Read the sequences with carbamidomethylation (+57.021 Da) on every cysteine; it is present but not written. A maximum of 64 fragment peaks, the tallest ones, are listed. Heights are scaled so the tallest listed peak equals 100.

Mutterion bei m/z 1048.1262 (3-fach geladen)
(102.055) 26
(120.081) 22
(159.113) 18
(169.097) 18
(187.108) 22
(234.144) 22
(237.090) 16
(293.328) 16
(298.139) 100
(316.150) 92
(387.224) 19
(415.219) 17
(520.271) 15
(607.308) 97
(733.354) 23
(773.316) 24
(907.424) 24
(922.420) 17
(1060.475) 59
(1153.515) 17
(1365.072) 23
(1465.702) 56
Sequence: VSEVFDCWFESGSM(ox)PYAQVHYPFESK
How sure: probable
PTMs: oxidation on M14
Formula: C144H196N32O44S2
Monoisotopic mass: 3141.3525 Da
Precursor mass error: +1.4 ppm
Share of listed intensity explained: 87%
Bond coverage: 10 of 25
Source protein: Isoleucine--tRNA ligase, cytoplasmic (Iars1, Q8BU30)
Protein positions: 520-545
Taxon: Mus musculus
Identified fragments: 234.144: y2; 607.308: y5; 907.424: y7; 1465.702: y12; 733.354: y12++; 922.420: y16++; 1060.475: y18++; 1153.515: y19++; 187.108: b2; 316.150: b3; 415.219: b4; 169.097: b2-H2O; 298.139: b3-H2O; 159.113: a2; 387.224: a4; 102.055: E immonium; 120.081: F immonium

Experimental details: Organism of origin: Mus musculus. The study seeks RNA-binding proteins that prefer m6A-modified RNA, using a biotinylated RNA bait from a known m6A site in the Dlg4 (PSD-95) mRNA 3'-UTR. Lysates of a mouse hippocampal cell line were pulled down with m6A-RNA, unmodified A-RNA or no RNA, and the eluates were compared by proteomics. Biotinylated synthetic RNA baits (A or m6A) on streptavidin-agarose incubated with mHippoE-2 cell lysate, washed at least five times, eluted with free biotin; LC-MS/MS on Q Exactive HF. Sample details: strain: mHippoE-2; material: hippocampal cell line lysate; extract: RNA pulldown, streptavidin-agarose, biotin elution. Digested with trypsin. For these measurements the instrument was Q Exactive HF.